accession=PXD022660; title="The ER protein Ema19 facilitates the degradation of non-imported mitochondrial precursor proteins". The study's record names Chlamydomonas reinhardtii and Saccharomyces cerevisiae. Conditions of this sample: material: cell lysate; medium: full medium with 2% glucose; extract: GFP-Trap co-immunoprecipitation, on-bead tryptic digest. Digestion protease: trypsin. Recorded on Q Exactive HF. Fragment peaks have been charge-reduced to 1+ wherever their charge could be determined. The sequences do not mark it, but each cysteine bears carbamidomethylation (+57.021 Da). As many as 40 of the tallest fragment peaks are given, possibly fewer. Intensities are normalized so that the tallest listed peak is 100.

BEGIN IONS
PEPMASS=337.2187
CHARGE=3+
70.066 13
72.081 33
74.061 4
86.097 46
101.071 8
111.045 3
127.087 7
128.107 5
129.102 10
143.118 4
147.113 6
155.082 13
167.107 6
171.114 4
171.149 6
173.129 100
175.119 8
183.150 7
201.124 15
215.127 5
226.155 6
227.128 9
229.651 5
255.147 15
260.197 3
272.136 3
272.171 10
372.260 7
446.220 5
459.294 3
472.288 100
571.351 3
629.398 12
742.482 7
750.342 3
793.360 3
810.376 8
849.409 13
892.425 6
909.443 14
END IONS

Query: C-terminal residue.
Lysine, written K.

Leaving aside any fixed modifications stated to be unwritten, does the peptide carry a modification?
No modifications to list.

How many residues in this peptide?
Its length is 10 residues.

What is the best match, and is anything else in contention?
- IGPLGLSPKK: 0.99

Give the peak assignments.
86.097 L/I immonium; 70.066 P immonium; 629.398 y6; 129.102 y1-H2O; 742.482 y7; 372.260 y3; 147.113 y1; 143.118 a2; 74.061 y1(2+); 171.114 b2; 459.294 y4

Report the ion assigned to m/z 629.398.
The identity of the m/z 629.398 peak is y6: the last 6 residues (GLSPKK), charge 1+.

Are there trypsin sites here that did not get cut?
Missed cleavage count: 1; located after K9.

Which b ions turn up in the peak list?
b2.

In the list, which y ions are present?
y1, y3, y4, y6 and y7.